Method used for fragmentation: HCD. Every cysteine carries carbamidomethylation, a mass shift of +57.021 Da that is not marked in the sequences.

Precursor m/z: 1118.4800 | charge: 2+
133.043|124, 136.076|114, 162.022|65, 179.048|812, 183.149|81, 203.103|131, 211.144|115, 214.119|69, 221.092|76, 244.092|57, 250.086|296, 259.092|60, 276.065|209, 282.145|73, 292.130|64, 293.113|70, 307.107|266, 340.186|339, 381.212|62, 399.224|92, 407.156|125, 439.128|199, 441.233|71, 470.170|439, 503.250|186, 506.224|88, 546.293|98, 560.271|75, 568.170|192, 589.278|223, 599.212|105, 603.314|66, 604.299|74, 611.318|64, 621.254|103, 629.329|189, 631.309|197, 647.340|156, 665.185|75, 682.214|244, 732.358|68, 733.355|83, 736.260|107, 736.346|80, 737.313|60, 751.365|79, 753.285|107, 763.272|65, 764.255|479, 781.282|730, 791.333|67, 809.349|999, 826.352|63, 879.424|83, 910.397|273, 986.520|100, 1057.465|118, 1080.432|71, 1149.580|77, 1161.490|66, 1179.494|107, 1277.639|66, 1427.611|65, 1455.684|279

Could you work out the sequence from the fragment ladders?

With m/z 1118.4800 and charge 2+, the precursor has a neutral mass of 2234.945 Da.

Reading the y ions from the C-terminus, with water plus a proton (19.018) as the start:
y1 179.048: +160.030 = C(+57.02)
y2 250.086: +71.038 = A
y3 307.107: +57.021 = G
y4 470.170: +163.063 = Y
y5 599.212: +129.042 = E
y7 809.349: +210.137 = a mass that would fit L/I + P
y8 910.397: +101.048 = T
y9 1057.465: +147.068 = F
y? 1455.684: +398.219 = a gap (residues unknown)
From the end of the y ladder to the whole peptide (MH+): 780.27 = a gap (residues unknown)

b ions, from the N-terminus, starting at a proton (1.007):
b2 276.065: +275.058 = a mass that would fit C(+57.02) + D
b3 439.128: +163.063 = Y
b4 568.170: +129.042 = E
b5 682.214: +114.044 = N
b6 781.282: +99.068 = V
b? 1080.432: +299.150 = a mass that would fit L/I + W
b? 1179.494: +99.062 = V
b? 1427.611: +248.117 = a mass that would fit F + T

Partial sequence: [275.058 Da]YENV[299.150 Da]VFT[210.137 Da]EYGAC.

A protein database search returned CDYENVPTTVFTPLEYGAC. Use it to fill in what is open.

The gap of 275.058 is C(+57.02)D, calculated 275.058.
The gap of 299.150 is PTT, calculated 299.148.
The gap of 210.137 is PL, calculated 210.137.
The peptide's calculated mass is 2234.950 Da.

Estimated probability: 0.99
Labelled peaks:
133.043  a1
136.076  imm Y
179.048  y1
183.149  int. PL-28
203.103  int. TT
211.144  int. PL
214.119  int. NV
221.092  int. YG
244.092  int. EN
250.086  y2
276.065  b2
292.130  int. YGA
293.113  int. YE
307.107  y3
340.186  int. PLE
399.224  int. VPTT
407.156  int. YEN
439.128  b3
441.233  int. TPLE
470.170  y4
503.250  int. PLEY
506.224  int. YENV
546.293  int. PTTVF
560.271  int. PLEYG
568.170  b4
599.212  y5
631.309  int. PLEYGA
647.340  int. PTTVFT
665.185  b5-17
682.214  b5
753.285  a6
763.272  b6-18
764.255  b6-17
781.282  b6
791.333  y7-18
809.349  y7
910.397  y8
1057.465  y9
1080.432  b9
1161.490  b10-18
1179.494  b10
1427.611  b12
1455.684  y13